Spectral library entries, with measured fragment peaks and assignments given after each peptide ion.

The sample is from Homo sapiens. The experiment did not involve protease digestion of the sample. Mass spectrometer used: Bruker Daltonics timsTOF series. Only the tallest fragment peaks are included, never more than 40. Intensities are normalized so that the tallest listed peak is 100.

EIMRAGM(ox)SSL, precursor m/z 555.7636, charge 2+
peak(416.176, 16) | peak(481.214, 18) b9-H2O++ | peak(512.257, 24) b4-H2O | peak(530.262, 24) b4 |
peak(563.236, 14) y6-H2O | peak(583.300, 26) b5-H2O | peak(629.200, 15) | peak(632.262, 14) |
peak(640.319, 64) b6-H2O | peak(695.352, 15) | peak(700.233, 14) | peak(720.341, 22) y7-NH3 |
peak(737.360, 30) y7 | peak(739.251, 22) | peak(741.365, 29) b7-CH4SO | peak(783.333, 16) |
peak(785.354, 24) | peak(787.348, 45) b7-H2O | peak(792.341, 32) | peak(804.395, 17) y8-CH4SO |
peak(805.362, 42) b7 | peak(810.367, 20) | peak(832.361, 18) | peak(850.365, 29) |
peak(856.378, 19) | peak(864.393, 24) a8 | peak(868.394, 100) y8 | peak(874.384, 49) b8-H2O |
peak(892.400, 62) b8 | peak(925.326, 25) | peak(943.331, 19) | peak(944.457, 17) |
peak(961.413, 41) b9-H2O | peak(979.432, 58) b9 | peak(1001.437, 16) | peak(1057.451, 28) |
peak(1092.484, 30) | peak(1109.507, 47) | peak(1112.552, 20) | peak(1239.365, 16)
Reliability: confident, 99%

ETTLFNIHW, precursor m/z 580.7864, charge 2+
peak(296.126, 4) | peak(314.132, 3) b3-H2O | peak(342.153, 17) y2 | peak(381.210, 4) |
peak(399.209, 4) | peak(409.200, 5) | peak(491.254, 4) | peak(512.255, 12) internal-FNIH |
peak(524.850, 4) | peak(535.286, 3) | peak(537.820, 6) | peak(548.683, 4) |
peak(549.331, 4) | peak(552.245, 3) y4-NH3 | peak(569.281, 27) y4 | peak(576.801, 6) |
peak(601.348, 3) | peak(619.334, 5) | peak(625.344, 12) | peak(670.335, 4) |
peak(681.535, 4) | peak(698.385, 6) | peak(702.418, 4) | peak(709.366, 8) |
peak(716.346, 100) y5 | peak(726.389, 6) | peak(727.324, 4) | peak(729.360, 5) |
peak(755.438, 4) | peak(829.435, 25) y6 | peak(833.417, 5) | peak(853.401, 15) |
peak(913.450, 9) y7-NH3 | peak(930.477, 31) y7 | peak(933.470, 4) | peak(1105.498, 7) |
peak(1160.339, 8) | peak(1168.660, 8) | peak(1404.600, 5) | peak(1489.768, 4)
Reliability: confident, 99%

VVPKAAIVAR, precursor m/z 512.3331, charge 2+
peak(297.187, 2) internal-PKA | peak(345.219, 2) y3 | peak(368.224, 1) internal-PKAA | peak(414.267, 1) |
peak(458.305, 5) y4 | peak(481.308, 1) internal-PKAAI | peak(529.339, 16) y5 | peak(581.380, 1) |
peak(600.378, 63) y6 | peak(651.413, 2) | peak(669.435, 1) | peak(709.428, 3) |
peak(711.442, 3) y7-NH3 | peak(728.472, 30) y7 | peak(738.458, 1) | peak(808.500, 3) y8-NH3 |
peak(825.525, 100) y8 | peak(924.597, 4) y9 | peak(1024.654, 1)
Reliability: confident, 99%

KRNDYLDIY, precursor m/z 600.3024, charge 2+
peak(295.156, 2) | peak(429.742, 1) | peak(444.220, 1) b7-H2O++ | peak(444.708, 2) b7-NH3++ |
peak(486.763, 1) | peak(496.270, 2) | peak(497.243, 1) b4-NH3 | peak(514.266, 8) b4 |
peak(627.355, 2) | peak(629.293, 2) | peak(649.339, 2) a5 | peak(660.310, 3) b5-NH3 |
peak(677.332, 9) b5 | peak(742.377, 4) | peak(745.390, 2) | peak(746.356, 2) |
peak(762.416, 11) a6 | peak(773.391, 1) b6-NH3 | peak(777.349, 2) | peak(790.416, 15) b6 |
peak(792.366, 6) | peak(807.447, 1) | peak(833.459, 2) | peak(859.463, 2) |
peak(877.456, 5) a7 | peak(887.430, 2) b7-H2O | peak(888.416, 5) b7-NH3 | peak(905.440, 100) b7 |
peak(955.498, 1) | peak(973.504, 3) | peak(990.527, 10) a8 | peak(1018.524, 24) b8 |
peak(1068.521, 2) | peak(1071.498, 1) y8 | peak(1087.619, 1) | peak(1181.596, 2) |
peak(1199.598, 22) precursor | peak(1489.782, 1)
Reliability: confident, 99%

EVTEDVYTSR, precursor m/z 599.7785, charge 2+
peak(346.117, 5) internal-TED | peak(363.194, 4) y3 | peak(395.189, 4) | peak(456.246, 5) |
peak(476.712, 3) y8-H2O++ | peak(484.193, 4) | peak(499.695, 4) | peak(519.198, 3) |
peak(526.256, 44) y4 | peak(539.106, 3) | peak(556.231, 20) | peak(568.272, 3) |
peak(575.235, 5) | peak(625.324, 24) y5 | peak(644.380, 4) | peak(695.316, 4) |
peak(724.421, 5) | peak(727.390, 6) | peak(740.352, 78) y6 | peak(750.334, 4) |
peak(753.316, 4) | peak(756.336, 4) | peak(851.378, 7) y7-H2O | peak(858.378, 3) |
peak(869.397, 40) y7 | peak(931.410, 8) | peak(940.442, 4) | peak(953.427, 4) y8-NH3 |
peak(970.442, 100) y8 | peak(981.431, 3) | peak(987.553, 7) | peak(1017.434, 6) |
peak(1035.468, 8) | peak(1102.568, 11) | peak(1117.484, 6) | peak(1161.548, 8) |
peak(1179.532, 29) | peak(1183.556, 17) | peak(1198.619, 39) | peak(1200.567, 61)
Reliability: confident, 99%